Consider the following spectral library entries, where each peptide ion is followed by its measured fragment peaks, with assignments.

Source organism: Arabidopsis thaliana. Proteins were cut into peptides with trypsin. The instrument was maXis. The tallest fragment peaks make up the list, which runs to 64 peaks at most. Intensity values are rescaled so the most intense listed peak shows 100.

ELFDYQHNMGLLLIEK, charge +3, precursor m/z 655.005
215.139 39 a2
235.109 22 internal FD-28
243.133 21 b2
244.155 11
258.142 21 y2-18
263.102 59 internal FD
272.159 12
309.160 10
355.128 10
374.204 11
389.237 35 y3
393.187 10
401.209 14
443.191 25
444.284 10
457.204 26
463.281 15
471.223 14
487.220 37 b4-18
494.743 12
502.325 11 y4
515.233 12 b8-18^2+
515.728 12
527.231 11
538.307 15
543.211 13
563.278 21
584.332 26 y10^2+
585.372 11
587.279 16
615.412 44 y5
616.379 15
639.860 12 y11-17^2+
653.346 14
664.327 19
674.357 15
715.322 10
728.496 22 y6
729.899 31 y12^2+
730.388 11
735.296 10
735.364 23
737.364 11
758.530 12
779.386 19 b13-17^2+
785.504 14 y7
786.513 25
787.409 55 y13^2+
803.479 19
805.324 10
811.413 13
831.413 11
848.433 14
860.944 100 y14^2+
917.555 10
924.489 30
925.544 41
959.516 43
963.468 22
978.486 12
1071.486 14
1102.609 17
1167.656 15 y10
1217.500 10 b10-18
Match confidence: 0.99

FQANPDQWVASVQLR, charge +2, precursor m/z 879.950
276.134 29 b2
342.140 8
347.171 26 b3
416.189 6
416.260 18 y3
427.230 10
433.220 8 a4
444.188 11 b4-17
457.275 6
458.236 19
461.214 35 b4
490.282 6
515.329 9 y4
520.312 24
526.223 6
571.324 6
572.279 6
602.362 35 y5
626.295 6 internal PDQWV
649.846 20 y11^2+
664.361 9
673.324 11
673.401 43 y6
706.868 9 y12^2+
711.387 14
729.343 9
730.417 19
743.896 8
772.465 24 y7
784.327 8 b7-17
794.336 6
801.354 9 b7
803.474 7
829.432 8
862.427 6
871.440 15 prec-17^2+
871.487 5
873.438 6
882.455 10
882.501 9
882.537 6
900.470 6
958.550 27 y8
970.413 6 b8-17
971.569 7
986.522 6
1002.482 6
1018.512 12
1027.544 21
1072.614 9
1086.502 9 b9
1086.604 11 y9
1143.650 6
1185.560 8
1187.580 9
1201.629 7 y10
1208.561 10
1230.678 6
1298.684 100 y11
1327.724 9
1328.727 13
1412.728 12 y12
1483.760 20 y13
1485.766 6
Match confidence: 0.99